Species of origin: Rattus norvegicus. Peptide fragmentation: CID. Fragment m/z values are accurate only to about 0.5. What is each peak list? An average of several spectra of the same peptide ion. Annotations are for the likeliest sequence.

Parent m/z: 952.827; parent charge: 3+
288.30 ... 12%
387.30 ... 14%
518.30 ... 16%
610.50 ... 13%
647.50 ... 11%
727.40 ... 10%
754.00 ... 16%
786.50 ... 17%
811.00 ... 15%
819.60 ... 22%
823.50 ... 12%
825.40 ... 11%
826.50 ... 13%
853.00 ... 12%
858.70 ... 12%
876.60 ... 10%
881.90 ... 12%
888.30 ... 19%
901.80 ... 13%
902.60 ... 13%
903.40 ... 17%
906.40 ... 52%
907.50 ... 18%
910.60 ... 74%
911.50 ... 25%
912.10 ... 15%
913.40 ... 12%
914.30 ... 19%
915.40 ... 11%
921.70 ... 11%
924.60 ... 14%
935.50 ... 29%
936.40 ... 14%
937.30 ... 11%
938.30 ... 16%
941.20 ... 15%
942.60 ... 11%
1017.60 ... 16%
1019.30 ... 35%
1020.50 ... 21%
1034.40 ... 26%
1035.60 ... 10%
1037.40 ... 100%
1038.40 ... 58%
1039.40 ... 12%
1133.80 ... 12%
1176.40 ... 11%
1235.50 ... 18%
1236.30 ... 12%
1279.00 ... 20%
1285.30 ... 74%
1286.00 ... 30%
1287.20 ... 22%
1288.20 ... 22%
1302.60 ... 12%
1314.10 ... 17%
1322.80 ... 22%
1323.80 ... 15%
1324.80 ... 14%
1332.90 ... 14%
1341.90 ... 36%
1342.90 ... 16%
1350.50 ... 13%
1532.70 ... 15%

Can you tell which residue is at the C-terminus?
Arginine (R)

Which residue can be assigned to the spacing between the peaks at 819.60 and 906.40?
The gap amounts to 86.80; the matching residue is serine (S) at residue mass 87.03.

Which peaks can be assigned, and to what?
288.30 = y(2) +LR | 387.30 = y(3) +V | 518.30 = y(4) +M | 647.50 = y(5) +E | 819.60 = y(7) +GD | 906.40 = y(8) +S | 1034.40 = y(9) +Q | 754.00 = y(14)++ | 910.60 = y(17)++ +SIL | 1017.60 = y(19)++ +TI | 1322.80 = y(25)++ | 823.50 = b(8) | 924.60 = b(9) +T | 1037.40 = b(10) +I | 912.10 = b(18)++ | 1019.30 = b(20)++ +QS | 1235.50 = b(24)++ | 1285.30 = b(25)++ +V | 1341.90 = b(26)++ +L | 888.30 = y(8)-H2O | 907.50 = y(8) isotope | 1035.60 = y(9) isotope | 1038.40 = b(10) isotope

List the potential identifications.
1) VIAPVDEVTISILSGNDVQSGDEMVLR (near certain)

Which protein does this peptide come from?
Platelet endothelial cell adhesion molecule (Pecam1, Q3SWT0), residues 485 to 511.

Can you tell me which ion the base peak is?
m/z 1037.40: b(10), the first 10 residues (VIAPVDEVTI), charge 1+.

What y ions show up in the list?
y2, y3, y4, y5, y7, y8, y9, y14, y17, y19 and y25.